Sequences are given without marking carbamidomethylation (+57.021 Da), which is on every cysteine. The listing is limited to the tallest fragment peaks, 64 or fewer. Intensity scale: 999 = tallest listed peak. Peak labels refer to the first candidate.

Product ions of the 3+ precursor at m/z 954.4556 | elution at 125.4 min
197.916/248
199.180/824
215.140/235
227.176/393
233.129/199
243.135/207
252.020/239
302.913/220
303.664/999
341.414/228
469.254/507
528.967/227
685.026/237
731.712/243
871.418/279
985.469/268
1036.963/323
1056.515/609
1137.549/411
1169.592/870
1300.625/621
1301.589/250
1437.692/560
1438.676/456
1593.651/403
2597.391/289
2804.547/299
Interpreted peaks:
  469.25 y3 +FFR
  871.42 y7
  985.47 y8 +N
  1056.52 y9 +A
  1169.59 y10 +L
  1300.63 y11 +M
  1437.69 y12 +H
  1036.96 y17 2+
  227.18 b2 +LL
  199.18 a2
  215.14 int LT
Sequence: LLTNM[Oxidation]TVTNEYQHMLANSISDFFR (90%)
Mods: oxidation on M5; Molecular formula: C125H193N33O40S2; Precursor error: -2.6 ppm; Cleavages seen: 9 of 23; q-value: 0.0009

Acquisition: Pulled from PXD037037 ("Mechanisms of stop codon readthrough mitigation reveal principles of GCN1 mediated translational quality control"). Species listed for the study: Caenorhabditis elegans and Homo sapiens. The peptides come from proteins digested with trypsin. The fragmentation method was HCD, and the measurements were made on Q Exactive HF.